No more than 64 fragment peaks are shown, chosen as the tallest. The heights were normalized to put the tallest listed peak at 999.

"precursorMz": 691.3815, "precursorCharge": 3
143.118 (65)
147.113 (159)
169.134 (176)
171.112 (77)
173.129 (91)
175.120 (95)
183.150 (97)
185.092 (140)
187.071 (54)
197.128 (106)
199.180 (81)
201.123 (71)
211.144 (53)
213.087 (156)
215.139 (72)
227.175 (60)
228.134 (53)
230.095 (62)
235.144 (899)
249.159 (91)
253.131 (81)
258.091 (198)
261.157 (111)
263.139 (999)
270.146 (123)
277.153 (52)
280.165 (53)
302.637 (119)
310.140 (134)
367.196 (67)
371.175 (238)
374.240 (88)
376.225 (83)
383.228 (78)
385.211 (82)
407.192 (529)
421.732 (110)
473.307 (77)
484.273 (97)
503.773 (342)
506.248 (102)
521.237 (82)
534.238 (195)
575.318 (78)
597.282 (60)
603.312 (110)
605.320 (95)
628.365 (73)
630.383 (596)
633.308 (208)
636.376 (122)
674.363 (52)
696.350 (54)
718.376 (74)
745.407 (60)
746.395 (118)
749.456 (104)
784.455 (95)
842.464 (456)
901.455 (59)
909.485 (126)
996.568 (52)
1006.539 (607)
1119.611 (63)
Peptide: VSTLINPPPDPVPDPSSLVK [very likely, 90%]
Modifications: none
Matched intensity: 18%
Cleavages seen: 6 of 19
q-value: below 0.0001
Protein: Hsp70 binding protein (EmuJ_000825450, A0A068YEL4)
Residues: 299-318
Protein's organism: Echinococcus multilocularis
Precursor neutral mass: 2071.123 Da
Residues the ladder does not order: V1-N6, P8-V12, P15-V19
Interpreted peaks: y1+ at 147.113 | y4-NH3++ at 215.139 | b3-H2O+ at 270.146 | b4-H2O+ at 383.228 | y8++ at 421.732 | b6+ at 628.365 | y6+ at 630.383 | y13++ at 674.363 | y7+ at 745.407 | y8+ at 842.464

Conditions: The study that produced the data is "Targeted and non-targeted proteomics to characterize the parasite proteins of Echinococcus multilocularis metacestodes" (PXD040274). The biological source of the sample is Echinococcus multilocularis. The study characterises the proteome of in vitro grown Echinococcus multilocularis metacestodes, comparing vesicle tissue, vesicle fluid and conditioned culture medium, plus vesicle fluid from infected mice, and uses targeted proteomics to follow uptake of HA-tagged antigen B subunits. Sample conditions: material: metacestode vesicle tissue; method: nanoLC C18, Q Exactive, data-dependent label-free. The enzyme used for digestion was trypsin. Precursors were fragmented using HCD.